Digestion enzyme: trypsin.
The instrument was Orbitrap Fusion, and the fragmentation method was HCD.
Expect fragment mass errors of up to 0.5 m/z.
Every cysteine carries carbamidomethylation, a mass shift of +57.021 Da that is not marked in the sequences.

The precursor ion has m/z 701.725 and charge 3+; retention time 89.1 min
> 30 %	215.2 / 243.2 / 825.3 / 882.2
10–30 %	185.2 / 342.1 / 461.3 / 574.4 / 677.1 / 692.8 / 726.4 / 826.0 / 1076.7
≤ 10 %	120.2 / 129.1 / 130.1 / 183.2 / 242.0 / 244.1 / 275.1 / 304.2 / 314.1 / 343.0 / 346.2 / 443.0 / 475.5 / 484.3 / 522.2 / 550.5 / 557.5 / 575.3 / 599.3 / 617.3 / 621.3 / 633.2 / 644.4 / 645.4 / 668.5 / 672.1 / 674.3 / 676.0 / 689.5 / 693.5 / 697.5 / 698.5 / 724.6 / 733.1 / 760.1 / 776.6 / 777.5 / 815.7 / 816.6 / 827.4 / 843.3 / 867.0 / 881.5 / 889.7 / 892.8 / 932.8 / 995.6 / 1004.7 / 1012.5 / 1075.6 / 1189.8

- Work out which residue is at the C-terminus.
  It is lysine (K).

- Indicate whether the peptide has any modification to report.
  No.

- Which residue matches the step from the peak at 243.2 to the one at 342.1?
  Observed 98.9, residue mass 99.1, matched to valine (V).

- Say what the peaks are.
  120.2 is Imm-F, 215.2 is a2, 243.2 is b2, 314.1 is a3, 342.1 is b3, 475.5 is y4, 557.5 is y5-NH3, 574.4 is y5, 575.3 is y5 isotope, 689.5 is y6, 733.1 is y13++, 776.6 is y7 or y14++, 825.3 is y15++, 881.5 is y16++, 889.7 is y8, 995.6 is y18++, 1004.7 is y9, 1075.6 is y10

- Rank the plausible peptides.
  LEVLPSFELADLSDVSIKK, probability 99%

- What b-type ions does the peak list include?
  b2 and b3.

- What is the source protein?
  Trigger factor (tig, A9W5F4), residues 119 to 137.

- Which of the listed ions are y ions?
  y4, y5, y6, y8, y9, y10, y13, y15, y16 and y18.